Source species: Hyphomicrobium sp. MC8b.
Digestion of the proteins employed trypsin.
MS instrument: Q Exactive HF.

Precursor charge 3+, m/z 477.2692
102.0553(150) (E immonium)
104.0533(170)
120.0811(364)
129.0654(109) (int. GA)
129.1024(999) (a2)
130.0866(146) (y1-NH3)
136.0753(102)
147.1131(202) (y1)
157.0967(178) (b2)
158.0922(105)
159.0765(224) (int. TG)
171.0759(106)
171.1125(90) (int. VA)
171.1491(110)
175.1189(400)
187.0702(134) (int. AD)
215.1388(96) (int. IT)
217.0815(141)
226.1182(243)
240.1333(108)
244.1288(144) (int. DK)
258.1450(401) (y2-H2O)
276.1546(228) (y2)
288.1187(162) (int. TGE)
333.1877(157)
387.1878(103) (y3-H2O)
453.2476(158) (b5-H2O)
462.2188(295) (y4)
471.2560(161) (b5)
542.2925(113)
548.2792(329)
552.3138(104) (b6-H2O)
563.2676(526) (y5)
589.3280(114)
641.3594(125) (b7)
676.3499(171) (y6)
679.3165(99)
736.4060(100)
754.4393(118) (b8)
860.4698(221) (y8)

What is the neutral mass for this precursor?
1428.786 Da = 3 × (m/z − 1.00728).

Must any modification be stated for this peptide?
No, none to report.

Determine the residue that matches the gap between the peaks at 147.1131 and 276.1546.
The distance between the peaks is 129.0415, which fits the residue mass of glutamate (E), 129.0426.

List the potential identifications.
VGADKVALITGEEK
Confidence in the match: 99%